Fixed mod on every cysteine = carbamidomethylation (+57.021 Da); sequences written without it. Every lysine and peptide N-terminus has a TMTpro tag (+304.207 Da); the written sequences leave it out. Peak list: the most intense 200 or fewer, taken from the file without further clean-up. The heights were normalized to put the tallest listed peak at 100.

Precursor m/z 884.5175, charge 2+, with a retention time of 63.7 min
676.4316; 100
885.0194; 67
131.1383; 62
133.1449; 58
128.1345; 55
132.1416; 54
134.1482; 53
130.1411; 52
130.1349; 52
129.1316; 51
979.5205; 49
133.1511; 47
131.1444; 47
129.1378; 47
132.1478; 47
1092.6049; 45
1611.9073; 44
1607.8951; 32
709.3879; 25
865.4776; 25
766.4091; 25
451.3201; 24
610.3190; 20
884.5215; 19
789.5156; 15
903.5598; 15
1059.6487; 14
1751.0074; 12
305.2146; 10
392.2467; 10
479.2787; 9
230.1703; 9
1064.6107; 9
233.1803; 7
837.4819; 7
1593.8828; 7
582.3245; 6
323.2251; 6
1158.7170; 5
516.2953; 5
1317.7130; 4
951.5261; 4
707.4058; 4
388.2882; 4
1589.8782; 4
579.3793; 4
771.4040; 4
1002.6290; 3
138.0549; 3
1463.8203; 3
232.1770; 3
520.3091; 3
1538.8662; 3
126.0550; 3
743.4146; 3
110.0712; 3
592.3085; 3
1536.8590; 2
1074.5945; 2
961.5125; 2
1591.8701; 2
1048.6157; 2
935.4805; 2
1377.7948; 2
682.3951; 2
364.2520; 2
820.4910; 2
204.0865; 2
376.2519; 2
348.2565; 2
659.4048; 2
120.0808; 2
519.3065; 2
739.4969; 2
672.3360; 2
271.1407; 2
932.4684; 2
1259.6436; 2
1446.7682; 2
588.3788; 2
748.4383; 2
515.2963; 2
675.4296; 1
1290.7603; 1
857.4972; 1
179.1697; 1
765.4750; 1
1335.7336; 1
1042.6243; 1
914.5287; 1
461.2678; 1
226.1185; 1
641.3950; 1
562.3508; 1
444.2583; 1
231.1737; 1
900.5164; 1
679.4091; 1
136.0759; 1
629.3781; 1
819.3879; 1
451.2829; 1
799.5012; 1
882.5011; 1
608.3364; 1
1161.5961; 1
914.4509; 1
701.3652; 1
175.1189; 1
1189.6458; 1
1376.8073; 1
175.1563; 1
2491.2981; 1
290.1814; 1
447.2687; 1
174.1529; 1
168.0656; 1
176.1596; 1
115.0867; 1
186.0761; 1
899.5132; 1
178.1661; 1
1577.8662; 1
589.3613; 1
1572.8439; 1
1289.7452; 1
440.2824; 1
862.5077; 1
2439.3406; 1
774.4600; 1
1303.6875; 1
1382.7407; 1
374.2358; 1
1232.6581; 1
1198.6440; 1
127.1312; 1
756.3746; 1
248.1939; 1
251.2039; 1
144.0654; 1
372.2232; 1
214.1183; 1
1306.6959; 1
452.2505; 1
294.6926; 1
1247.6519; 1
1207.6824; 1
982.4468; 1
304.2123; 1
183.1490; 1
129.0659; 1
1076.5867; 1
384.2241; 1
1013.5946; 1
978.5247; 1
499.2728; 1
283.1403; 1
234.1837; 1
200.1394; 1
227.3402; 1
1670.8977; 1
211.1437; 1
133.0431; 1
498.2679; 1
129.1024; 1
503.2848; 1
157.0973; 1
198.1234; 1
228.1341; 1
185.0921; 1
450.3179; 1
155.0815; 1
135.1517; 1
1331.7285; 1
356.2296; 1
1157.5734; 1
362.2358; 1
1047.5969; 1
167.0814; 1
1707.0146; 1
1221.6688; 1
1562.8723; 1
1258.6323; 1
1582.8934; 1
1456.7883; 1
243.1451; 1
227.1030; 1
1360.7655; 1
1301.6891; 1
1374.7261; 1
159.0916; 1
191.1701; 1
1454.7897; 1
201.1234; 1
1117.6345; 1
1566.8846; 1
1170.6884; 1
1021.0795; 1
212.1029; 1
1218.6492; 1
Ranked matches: {"SSMVGVNLPQK": "very high, 99%"}
Modifications: only the fixed ones
Bond coverage: 10 of 10
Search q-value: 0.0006
Protein match: Phosphoglycerate kinase 1 (Pgk1, P16617)
Organism: Rattus norvegicus
Specificity: one end was not made by the enzyme
Peaks accounted for: 127.1312 is reporter | 128.1345 is reporter | 129.1024 is internal VG-CO | 129.1316 is reporter | 129.1378 is reporter | 130.1349 is reporter | 130.1411 is reporter | 131.1383 is reporter | 131.1444 is reporter | 132.1416 is reporter | 132.1478 is reporter | 133.1449 is reporter | 133.1511 is reporter | 134.1482 is reporter | 135.1517 is reporter | 157.0973 is internal VG | 183.1490 is internal LP-CO | 198.1234 is internal PQ-CO | 200.1394 is internal NL-CO | 211.1437 is internal LP | 214.1183 is internal VN | 226.1185 is internal PQ | 228.1341 is internal NL | 271.1407 is internal GVN | 305.2146 is tag ion | 364.2520 is a1 | 384.2241 is internal GVNL | 392.2467 is b1 | 451.2829 is a2 | 451.3201 is y1 | 461.2678 is b2-H2O | 479.2787 is b2 | 562.3508 is y2-NH3 | 579.3793 is y2 | 582.3245 is a3 | 592.3085 is b3-H2O | 610.3190 is b3 | 659.4048 is y3-NH3 | 676.4316 is y3 | 709.3879 is b4 | 766.4091 is b5 | 789.5156 is y4 | 837.4819 is a6 | 865.4776 is b6 | 884.5215 is parent(2+) | 903.5598 is y5 | 951.5261 is a7 | 961.5125 is b7-H2O | 979.5205 is b7 | 1002.6290 is y6 | 1042.6243 is y7-NH3 | 1059.6487 is y7 | 1064.6107 is a8 | 1074.5945 is b8-H2O | 1092.6049 is b8 | 1158.7170 is y8 | 1317.7130 is b10

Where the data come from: Species: Rattus norvegicus. Experimental condition: material: hippocampus; time: aged (70 weeks old at start); tmt mix: ethanol gavage and water gavage rats; fraction: 13. Enzyme used for proteolysis: trypsin. These spectra were measured on Q Exactive HF.